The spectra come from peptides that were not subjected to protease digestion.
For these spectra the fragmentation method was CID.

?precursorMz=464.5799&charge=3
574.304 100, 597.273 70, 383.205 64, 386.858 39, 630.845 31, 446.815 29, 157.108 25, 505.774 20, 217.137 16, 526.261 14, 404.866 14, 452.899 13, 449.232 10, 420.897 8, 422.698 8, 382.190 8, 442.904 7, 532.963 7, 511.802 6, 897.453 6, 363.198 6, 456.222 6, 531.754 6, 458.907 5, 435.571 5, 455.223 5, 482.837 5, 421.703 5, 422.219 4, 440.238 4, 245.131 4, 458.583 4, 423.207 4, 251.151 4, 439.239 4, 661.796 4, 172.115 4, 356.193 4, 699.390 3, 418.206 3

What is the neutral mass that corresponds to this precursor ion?
Neutral mass = 3 × (m/z − 1.00728) = 1390.718 Da.

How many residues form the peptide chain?
11 residues.

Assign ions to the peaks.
[(363.198, "y3"), (526.261, "y4"), (356.193, "y6++"), (897.453, "y7"), (449.232, "y7++"), (505.774, "y8++"), (574.304, "y9++"), (383.205, "y9+++"), (630.845, "y10++"), (420.897, "y10+++"), (245.131, "b2"), (382.190, "b3"), (217.137, "a2"), (458.907, "prec-NH3+++")]

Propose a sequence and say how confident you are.
MLHIWGKYTRS
Match confidence: near certain, 99%